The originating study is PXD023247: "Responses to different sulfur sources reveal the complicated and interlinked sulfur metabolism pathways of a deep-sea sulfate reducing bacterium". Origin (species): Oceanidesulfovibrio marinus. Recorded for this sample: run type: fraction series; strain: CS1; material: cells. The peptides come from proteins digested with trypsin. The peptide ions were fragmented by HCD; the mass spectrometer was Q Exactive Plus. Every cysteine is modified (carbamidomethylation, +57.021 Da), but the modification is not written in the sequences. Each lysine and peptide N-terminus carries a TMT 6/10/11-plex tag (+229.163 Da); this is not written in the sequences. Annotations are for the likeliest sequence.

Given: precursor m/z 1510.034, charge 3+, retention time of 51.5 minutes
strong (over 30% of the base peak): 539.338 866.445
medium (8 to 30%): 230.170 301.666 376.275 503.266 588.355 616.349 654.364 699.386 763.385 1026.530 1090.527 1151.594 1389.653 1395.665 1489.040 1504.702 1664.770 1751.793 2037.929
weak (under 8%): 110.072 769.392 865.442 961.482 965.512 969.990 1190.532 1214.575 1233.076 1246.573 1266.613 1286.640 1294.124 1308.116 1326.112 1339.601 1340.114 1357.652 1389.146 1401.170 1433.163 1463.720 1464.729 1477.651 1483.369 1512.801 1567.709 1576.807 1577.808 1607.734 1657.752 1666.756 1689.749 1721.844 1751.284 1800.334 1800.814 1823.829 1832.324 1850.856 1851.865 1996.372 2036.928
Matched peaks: 110.072 immonium H | 230.170 intact tag | 376.275 y1 | 503.266 b3 | 539.338 y2 | 588.355 a4 | 616.349 b4 | 654.364 y3 | 699.386 b5-CH4SO | 763.385 b5 | 769.392 y4 | 866.445 y5 | 961.482 b7 | 965.512 y6 | 1026.530 b8-CH4SO | 1090.527 b8 | 1151.594 y7 | 1246.573 b21^2+ | 1266.613 y8 | 1286.640 b10-CH4SO | 1339.601 b22^2+ | 1340.114 b22^2+ M+1 | 1389.146 b23^2+ | 1389.653 b23^2+ M+1 | 1395.665 y9 | 1463.720 b11 | 1464.729 b11 M+1 | 1512.801 b12-CH4SO | 1576.807 b12 | 1577.808 b12 M+1 | 1607.734 y11 | 1664.770 y12 | 1751.793 y13 | 1850.856 y14 | 1851.865 y14 M+1 | 2036.928 y15 | 2037.929 y15 M+1
Possible identities:
  GSEIM(ox)PTEPYLLGSHSGCCGIWVSGPDEDWVPDDYK (confidence 0.99)
Modified residues: oxidation on M5; Chemical formula: C194[13C]8H297N45[15N]2O65S3; Monoisotopic mass: 4527.0751 Da; Explained intensity: 77%; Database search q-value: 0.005; Species: Oceanidesulfovibrio marinus; Residues the ladder does not order: G1-E3, P6-T7, P9-L11, G13-I21, P26-D27